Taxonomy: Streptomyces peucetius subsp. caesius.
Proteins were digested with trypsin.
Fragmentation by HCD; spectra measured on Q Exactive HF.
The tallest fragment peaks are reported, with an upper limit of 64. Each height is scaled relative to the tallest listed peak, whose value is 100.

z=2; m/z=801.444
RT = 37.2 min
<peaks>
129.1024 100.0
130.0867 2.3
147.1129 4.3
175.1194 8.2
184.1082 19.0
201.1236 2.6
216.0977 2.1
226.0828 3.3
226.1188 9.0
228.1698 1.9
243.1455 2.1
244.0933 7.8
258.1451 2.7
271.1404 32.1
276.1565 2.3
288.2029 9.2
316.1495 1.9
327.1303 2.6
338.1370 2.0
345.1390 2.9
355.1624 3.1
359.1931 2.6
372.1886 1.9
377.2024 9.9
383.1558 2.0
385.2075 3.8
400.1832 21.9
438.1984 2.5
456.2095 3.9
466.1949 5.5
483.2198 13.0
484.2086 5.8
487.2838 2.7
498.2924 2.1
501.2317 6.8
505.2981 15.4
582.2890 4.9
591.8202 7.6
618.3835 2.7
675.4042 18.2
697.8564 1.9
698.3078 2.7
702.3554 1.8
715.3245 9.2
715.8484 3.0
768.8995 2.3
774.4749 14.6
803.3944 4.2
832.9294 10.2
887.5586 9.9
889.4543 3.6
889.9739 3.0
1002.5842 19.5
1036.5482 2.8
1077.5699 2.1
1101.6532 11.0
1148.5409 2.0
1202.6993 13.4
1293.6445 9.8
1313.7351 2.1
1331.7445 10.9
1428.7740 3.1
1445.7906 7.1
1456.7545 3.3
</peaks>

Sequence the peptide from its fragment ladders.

The 2+ precursor ion, m/z 801.444, has neutral mass 1600.873 Da.

We read the y series from the C-terminus, starting from water plus a proton (19.018):
y1 147.1129: +128.0951 = K
y2 276.1565: +129.0436 = E
y3 377.2024: +101.0459 = T
y4 505.2981: +128.0957 = K
y5 618.3835: +113.0854 = L/I
y6 675.4042: +57.0207 = G
y7 774.4749: +99.0707 = V
y8 887.5586: +113.0837 = L/I
y9 1002.5842: +115.0256 = D
y10 1101.6532: +99.0690 = V
y11 1202.6993: +101.0461 = T
y12 1331.7445: +129.0452 = E
y13 1445.7906: +114.0461 = N
Difference between MH+ and the last y ion: 156.09 = V with the terminal +57.02

b series | from N-terminus | start H+ (1.007):
b2 271.1404: +270.1331 = maybe N + R; order not shown
b3 400.1832: +129.0428 = E
b4 501.2317: +101.0485 = T
b6 715.3245: +214.0928 = maybe D + V; order not shown

Result: (+57.02)-VNETVDIVGIKTEK, 1600.867 Da (calculated). Note that the steps do not separate L from I.

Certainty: 85%
Peaks accounted for: 129.1024 a1, 271.1404 b2, 400.1832 b3, 1002.5842 y9, 675.4042 y6, 505.2981 y4, 774.4749 y7, 1202.6993 y11, 483.2198 b4-H2O, 1101.6532 y10, 1331.7445 y12, 377.2024 y3, 887.5586 y8, 715.3245 b6, 244.0933 internal-NE, 1445.7906 y13, 501.2317 b4, 484.2086 b4-NH3, 582.2890 b5-H2O, 147.1129 y1, 385.2075 internal-DIVG, 226.0828 internal-NE-H2O, 345.1390 internal-NET, 258.1451 y2-H2O, 487.2838 y4-H2O, 618.3835 y5, 359.1931 y3-H2O, 327.1303 internal-NET-H2O, 201.1236 internal-TV, 276.1565 y2, 130.0867 y1-NH3, 243.1455 a2, 1313.7351 y12-H2O, 216.0977 internal-NE-CO, 383.1558 b3-NH3, 372.1886 a3, 316.1495 internal-TVD